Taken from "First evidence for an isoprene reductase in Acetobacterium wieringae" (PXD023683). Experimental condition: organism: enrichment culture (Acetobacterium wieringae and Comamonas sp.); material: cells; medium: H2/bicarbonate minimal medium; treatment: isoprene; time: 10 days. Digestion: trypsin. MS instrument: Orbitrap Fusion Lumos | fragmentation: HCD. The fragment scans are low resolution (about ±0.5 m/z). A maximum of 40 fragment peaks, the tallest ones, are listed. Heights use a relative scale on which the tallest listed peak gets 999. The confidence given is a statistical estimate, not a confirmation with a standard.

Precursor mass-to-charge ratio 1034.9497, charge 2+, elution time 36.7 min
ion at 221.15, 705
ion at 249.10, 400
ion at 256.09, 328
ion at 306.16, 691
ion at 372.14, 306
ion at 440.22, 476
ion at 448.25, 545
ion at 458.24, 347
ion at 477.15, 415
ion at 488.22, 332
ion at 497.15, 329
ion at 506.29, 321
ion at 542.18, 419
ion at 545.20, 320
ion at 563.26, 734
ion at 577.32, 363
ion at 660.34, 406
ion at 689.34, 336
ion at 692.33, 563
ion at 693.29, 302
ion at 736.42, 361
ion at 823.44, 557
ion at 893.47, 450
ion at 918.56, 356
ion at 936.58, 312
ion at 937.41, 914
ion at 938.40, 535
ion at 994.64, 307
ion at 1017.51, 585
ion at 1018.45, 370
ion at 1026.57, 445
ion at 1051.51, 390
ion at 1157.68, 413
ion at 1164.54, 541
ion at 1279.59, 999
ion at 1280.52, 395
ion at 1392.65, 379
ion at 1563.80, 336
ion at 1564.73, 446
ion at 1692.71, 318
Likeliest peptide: TFGAEGNLDNINMEDWDK
Assignment confidence: confident, 99%
Modifications: none
Theoretical neutral mass: 2067.8844 Da
Precursor error: +0.2 ppm
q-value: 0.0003
Precursor neutral mass: 2067.885 Da
Annotated peaks:
ion	m/z
y3 +WDK	448.25
y5 +ED	692.33
y6 +M	823.44
y7 +N	937.41
y9 +NI	1164.54
y10 +D	1279.59
y11 +L	1392.65
y13 +GN	1563.80
y14 +E	1692.71
b2 +TF	249.10
b3 +G	306.16
b5 +AE	506.29
b5-18	488.22
b7-17	660.34
a2	221.15
y4 or b6	563.26
y5 13C	693.29
y7 13C	938.40
y10 13C	1280.52